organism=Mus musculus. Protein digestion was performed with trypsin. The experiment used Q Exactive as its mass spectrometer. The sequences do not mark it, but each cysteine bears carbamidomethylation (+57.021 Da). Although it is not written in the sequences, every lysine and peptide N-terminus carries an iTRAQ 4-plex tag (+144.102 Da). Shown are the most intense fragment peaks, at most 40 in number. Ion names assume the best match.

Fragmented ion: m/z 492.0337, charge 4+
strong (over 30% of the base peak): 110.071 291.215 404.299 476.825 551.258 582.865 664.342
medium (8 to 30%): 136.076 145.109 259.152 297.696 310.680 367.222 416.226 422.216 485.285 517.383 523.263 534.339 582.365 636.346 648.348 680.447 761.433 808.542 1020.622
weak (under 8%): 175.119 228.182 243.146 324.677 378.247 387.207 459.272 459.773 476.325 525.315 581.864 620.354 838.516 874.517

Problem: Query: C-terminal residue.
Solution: Residue: lysine (K).

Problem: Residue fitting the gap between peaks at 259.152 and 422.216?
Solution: The spacing comes out at 163.064. That corresponds to tyrosine (Y), residue mass 163.063.

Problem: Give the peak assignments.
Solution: 110.071 H immonium, 136.076 Y immonium, 145.109 cleaved tag, 259.152 b1, 291.215 y1, 404.299 y2, 422.216 b2, 476.825 y5++, 485.285 internal-PDK, 517.383 y3, 523.263 a3, 534.339 y6++, 551.258 b3, 582.865 y7++, 636.346 a4, 648.348 internal-PDKY, 664.342 b4, 680.447 y4, 761.433 internal-PDKYI, 874.517 internal-PDKYIL

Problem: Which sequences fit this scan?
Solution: NYELHPDKYILK (confidence 99%)

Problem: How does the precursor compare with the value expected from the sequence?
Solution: Expected m/z 492.0347; deviation -2.0 ppm.